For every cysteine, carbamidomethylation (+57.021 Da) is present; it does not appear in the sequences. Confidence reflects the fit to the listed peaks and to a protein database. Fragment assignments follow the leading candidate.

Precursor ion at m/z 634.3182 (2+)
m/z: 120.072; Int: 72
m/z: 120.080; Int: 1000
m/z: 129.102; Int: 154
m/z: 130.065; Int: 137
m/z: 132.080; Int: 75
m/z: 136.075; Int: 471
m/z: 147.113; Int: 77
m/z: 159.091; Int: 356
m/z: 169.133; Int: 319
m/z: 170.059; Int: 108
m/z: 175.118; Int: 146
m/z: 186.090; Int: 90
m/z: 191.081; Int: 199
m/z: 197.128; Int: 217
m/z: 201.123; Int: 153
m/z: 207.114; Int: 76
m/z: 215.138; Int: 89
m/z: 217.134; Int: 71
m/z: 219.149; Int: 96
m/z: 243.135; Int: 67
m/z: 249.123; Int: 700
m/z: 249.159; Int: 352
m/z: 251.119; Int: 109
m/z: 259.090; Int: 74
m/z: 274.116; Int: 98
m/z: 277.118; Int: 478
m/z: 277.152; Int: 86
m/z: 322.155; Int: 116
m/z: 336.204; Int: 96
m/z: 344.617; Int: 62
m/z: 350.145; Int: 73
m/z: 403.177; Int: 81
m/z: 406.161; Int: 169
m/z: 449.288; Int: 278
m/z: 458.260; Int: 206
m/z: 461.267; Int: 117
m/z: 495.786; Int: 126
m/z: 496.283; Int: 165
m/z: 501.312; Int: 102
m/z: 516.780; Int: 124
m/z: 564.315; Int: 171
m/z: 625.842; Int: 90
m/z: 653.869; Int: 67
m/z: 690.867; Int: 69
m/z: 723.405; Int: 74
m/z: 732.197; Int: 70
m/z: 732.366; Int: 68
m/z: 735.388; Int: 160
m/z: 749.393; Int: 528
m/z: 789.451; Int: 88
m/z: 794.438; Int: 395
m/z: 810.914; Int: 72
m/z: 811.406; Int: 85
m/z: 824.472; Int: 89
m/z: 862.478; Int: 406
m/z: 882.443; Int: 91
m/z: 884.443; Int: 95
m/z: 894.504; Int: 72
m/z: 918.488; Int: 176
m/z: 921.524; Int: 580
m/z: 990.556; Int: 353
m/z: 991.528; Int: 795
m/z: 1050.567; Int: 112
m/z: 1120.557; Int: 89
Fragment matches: 336.204 = y2 +FR(+14.02), 449.288 = y3 +L, 564.315 = y4 +D, 749.393 = y6 +NA, 862.478 = y7 +L, 991.528 = y8 +E, 1120.557 = y9 +E, 277.118 = b2 +FE, 406.161 = b3 +E, 732.366 = y6-NH3, 249.123 = a2, 120.080 = imm(F)
Assignment: FEELNADLFR(+14.02)
Confidence: 0.40

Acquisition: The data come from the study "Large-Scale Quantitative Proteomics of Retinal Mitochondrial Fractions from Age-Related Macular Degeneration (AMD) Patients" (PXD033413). The material is from Homo sapiens. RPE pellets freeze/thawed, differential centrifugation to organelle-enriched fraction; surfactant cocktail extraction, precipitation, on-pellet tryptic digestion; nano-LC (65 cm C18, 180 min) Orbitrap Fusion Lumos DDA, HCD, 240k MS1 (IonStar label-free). Sample conditions: material: retinal pigment epithelium, organelle-enriched fraction; clinical group: early AMD (Minnesota Grading System stage 2). Proteins were digested with trypsin. Data acquired on Orbitrap Fusion Lumos.